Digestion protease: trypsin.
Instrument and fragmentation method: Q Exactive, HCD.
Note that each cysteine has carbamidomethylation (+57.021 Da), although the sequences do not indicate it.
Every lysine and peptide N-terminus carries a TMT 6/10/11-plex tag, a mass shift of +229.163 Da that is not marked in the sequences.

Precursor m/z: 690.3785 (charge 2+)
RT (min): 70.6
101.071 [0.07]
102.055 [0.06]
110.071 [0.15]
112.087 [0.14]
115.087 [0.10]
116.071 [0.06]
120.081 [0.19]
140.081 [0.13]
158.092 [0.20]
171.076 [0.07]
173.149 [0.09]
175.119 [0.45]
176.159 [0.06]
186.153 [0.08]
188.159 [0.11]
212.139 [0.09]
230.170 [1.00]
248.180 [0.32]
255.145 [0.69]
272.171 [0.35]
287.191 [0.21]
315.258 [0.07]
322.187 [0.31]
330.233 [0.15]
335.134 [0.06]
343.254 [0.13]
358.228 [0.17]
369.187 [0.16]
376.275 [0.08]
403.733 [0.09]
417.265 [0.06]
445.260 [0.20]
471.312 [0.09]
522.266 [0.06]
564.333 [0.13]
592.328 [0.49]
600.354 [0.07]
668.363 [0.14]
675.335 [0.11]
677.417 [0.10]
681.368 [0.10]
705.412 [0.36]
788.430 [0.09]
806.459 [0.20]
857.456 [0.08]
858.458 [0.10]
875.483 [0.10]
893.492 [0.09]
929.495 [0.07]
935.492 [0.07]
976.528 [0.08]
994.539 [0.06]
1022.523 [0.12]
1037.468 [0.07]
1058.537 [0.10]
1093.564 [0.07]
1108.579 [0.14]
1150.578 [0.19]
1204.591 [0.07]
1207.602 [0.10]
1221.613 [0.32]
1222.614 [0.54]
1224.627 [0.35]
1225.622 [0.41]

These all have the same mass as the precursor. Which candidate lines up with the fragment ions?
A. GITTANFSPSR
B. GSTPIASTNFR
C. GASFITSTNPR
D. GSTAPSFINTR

Option: C; peptide: GASFITSTNPR.

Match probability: 99%
Annotated peaks:
112.087: immonium R-NH3
120.081: immonium F
158.092: y1-NH3
175.119: y1
230.170: intact tag
255.145: y2-NH3
272.171: y2
287.191: b1
330.233: a2
358.228: b2
369.187: y3-NH3
417.265: a3
445.260: b3
564.333: a4
592.328: b4
675.335: y6
677.417: a5
681.368: precursor-H2O++
705.412: b5
788.430: y7
806.459: b6
875.483: b7-H2O
893.492: b7
935.492: y8
976.528: b8-H2O
994.539: b8
1022.523: y9
1093.564: y10
1108.579: b9